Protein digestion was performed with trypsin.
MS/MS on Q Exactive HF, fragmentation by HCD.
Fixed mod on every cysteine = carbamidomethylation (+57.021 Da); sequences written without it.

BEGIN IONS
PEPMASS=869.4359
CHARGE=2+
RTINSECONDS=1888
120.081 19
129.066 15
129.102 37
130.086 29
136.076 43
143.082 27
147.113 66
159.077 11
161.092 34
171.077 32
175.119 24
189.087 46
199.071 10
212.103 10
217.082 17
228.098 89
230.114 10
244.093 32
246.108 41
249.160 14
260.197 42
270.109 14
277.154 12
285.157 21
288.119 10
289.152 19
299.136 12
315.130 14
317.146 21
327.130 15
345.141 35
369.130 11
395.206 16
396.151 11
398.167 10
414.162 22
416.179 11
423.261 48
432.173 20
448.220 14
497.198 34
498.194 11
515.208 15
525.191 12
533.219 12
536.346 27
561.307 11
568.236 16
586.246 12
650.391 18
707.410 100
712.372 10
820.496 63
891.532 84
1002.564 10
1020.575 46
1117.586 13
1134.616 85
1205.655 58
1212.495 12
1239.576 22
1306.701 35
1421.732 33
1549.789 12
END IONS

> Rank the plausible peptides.
STGAN[Deamidated]TANEALGNLYIK
Match confidence: 99%

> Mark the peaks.
ion	m/z
internal-GA	129.066
y1-H2O	129.102
y1-NH3	130.086
imm(Y)	136.076
y1	147.113
internal-TG	159.077
a2	161.092
b2-H2O	171.077
b2	189.087
internal-N[Deamidated]T-H2O	199.071
internal-TGA-H2O	212.103
internal-N[Deamidated]T	217.082
b3-H2O	228.098
internal-TGA	230.114
internal-NE	244.093
b3	246.108
internal-LY-CO	249.160
y2	260.197
internal-AN[Deamidated]T-H2O	270.109
internal-LY	277.154
internal-LGN	285.157
internal-AN[Deamidated]T	288.119
a4	289.152
b4-H2O	299.136
internal-ANE	315.130
b4	317.146
internal-TGAN[Deamidated]	345.141
b5-H2O	414.162
internal-TANE	416.179
y3	423.261
b5	432.173
internal-GNLY	448.220
b6-H2O	515.208
b6	533.219
y4	536.346
b7-H2O	586.246
y5	650.391
y6	707.410
y7	820.496
y8	891.532
y9-H2O	1002.564
y9	1020.575
y10-NH3	1117.586
y10	1134.616
y11	1205.655
y12	1306.701
y13	1421.732
y15	1549.789